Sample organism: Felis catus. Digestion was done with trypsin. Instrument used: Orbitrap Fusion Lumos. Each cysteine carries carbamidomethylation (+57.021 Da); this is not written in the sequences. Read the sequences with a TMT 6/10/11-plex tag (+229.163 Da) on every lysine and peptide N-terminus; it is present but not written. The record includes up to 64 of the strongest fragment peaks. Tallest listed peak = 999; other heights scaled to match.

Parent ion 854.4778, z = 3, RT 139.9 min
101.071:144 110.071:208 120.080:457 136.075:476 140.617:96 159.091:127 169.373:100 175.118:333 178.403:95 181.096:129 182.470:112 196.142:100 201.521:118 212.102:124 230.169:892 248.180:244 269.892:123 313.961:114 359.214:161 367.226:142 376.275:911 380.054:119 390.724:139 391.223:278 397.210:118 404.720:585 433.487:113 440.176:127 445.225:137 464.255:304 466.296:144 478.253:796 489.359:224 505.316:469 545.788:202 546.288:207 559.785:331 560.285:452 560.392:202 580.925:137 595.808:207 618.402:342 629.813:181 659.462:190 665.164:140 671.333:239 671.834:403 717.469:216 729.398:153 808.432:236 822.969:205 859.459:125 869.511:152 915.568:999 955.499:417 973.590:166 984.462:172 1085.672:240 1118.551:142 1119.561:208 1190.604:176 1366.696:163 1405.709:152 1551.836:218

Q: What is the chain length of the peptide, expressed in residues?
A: It contains 20 residues.

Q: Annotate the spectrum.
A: 376.275 [y1 +K], 505.316 [y2 +E], 618.402 [y3 +L], 717.469 [y4 +V], 915.568 [y6 +PT], 1085.672 [y8 +GL], 367.226 [b1 +H], 466.296 [b2 +V], 808.432 [b6], 404.720 [b6^2+], 955.499 [b7 +F], 478.253 [b7^2+], 559.785 [b8^2+ +Y], 629.813 [b10-H2O^2+], 212.102 [int(GGP)], 110.071 [H immonium], 120.080 [F immonium], 136.075 [Y immonium], 230.169 [whole tag], 560.285 [b8^2+ iso1]

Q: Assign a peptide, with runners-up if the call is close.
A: HVGGPMFYASTVGLPTVLEK
Chance of being right: 99%

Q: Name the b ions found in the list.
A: b1, b2, b6, b7 and b8.